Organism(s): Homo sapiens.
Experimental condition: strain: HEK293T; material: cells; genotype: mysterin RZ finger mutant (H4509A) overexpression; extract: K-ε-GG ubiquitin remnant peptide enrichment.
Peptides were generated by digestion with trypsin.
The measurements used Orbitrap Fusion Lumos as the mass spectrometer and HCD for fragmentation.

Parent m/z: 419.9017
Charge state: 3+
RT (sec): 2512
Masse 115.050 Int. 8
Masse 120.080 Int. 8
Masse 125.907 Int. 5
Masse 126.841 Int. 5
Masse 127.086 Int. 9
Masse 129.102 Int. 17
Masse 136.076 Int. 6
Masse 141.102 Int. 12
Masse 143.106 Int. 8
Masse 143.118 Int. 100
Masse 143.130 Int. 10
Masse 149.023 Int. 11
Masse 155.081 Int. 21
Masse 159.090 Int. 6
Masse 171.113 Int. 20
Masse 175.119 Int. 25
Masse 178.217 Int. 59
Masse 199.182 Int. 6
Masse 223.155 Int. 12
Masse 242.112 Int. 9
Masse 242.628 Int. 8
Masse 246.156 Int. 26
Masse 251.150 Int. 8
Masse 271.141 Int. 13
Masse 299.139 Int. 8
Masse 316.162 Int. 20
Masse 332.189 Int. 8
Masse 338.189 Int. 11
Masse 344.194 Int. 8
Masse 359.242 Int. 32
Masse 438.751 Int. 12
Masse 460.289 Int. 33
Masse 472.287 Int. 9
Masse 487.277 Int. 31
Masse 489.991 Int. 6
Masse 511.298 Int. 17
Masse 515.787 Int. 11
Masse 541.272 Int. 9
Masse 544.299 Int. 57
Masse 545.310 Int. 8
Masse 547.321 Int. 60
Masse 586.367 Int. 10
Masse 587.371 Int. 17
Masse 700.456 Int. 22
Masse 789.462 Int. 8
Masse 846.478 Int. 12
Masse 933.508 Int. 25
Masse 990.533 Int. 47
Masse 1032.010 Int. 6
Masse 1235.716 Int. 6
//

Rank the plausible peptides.
GLPGSGK[GG]STLAR
Estimated confidence: 0.99

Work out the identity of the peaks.
175.12,y1
246.16,y2
359.24,y3
460.29,y4
547.32,y5
789.46,y6
846.48,y7
933.51,y8
990.53,y9
544.30,y10++
171.11,b2
143.12,a2
127.09,internal PG-CO
155.08,internal PG
242.11,internal PGS
541.27,internal PGSGK[GG]